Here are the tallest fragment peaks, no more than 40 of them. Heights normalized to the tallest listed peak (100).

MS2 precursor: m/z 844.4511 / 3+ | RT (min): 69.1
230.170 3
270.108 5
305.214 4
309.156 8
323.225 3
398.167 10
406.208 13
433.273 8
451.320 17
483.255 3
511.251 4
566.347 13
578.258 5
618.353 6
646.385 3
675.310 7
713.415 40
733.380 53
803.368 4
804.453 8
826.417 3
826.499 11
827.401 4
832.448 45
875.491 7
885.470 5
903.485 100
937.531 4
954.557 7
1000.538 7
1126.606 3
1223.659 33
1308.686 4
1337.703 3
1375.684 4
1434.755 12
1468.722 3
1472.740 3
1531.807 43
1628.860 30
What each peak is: 451.320 = y1, 566.347 = y2, 713.415 = y3, 826.499 = y4, 954.557 = y5, 1126.606 = y7, 1223.659 = y8, 1337.703 = y9, 1434.755 = y10, 1531.807 = y11, 1628.860 = y12, 433.273 = b1, 618.353 = b3, 733.380 = b4, 832.448 = b5, 903.485 = b6, 1000.538 = b7, 1308.686 = b10, 937.531 = y5-17, 885.470 = b6-18, 804.453 = a5, 875.491 = a6, 270.108 = internal PGD, 309.156 = internal PPN, 398.167 = internal PGDQ, 406.208 = internal PPPN, 511.251 = internal PGDQI, 578.258 = internal PPNPGD, 305.214 = cleaved tag
First choice: [+304.2071]-QGQDVAPPPNPGDQIFN[+0.9840]K[+304.2071]
Certainty: high
Molecular formula: C100[13C]14H177N25[15N]4O35
Calculated monoisotopic mass: 2530.3313 Da
Bond coverage: 15 of 17
Protein match: Microtubule-associated protein RP/EB family member 3 (Mapre3, Q5XIT1)
Location: 131-148

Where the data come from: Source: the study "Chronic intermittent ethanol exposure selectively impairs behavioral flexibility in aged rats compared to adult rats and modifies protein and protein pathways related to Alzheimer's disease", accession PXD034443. The sample was prepared from Rattus norvegicus. Protease: trypsin. Instrument | Q Exactive HF.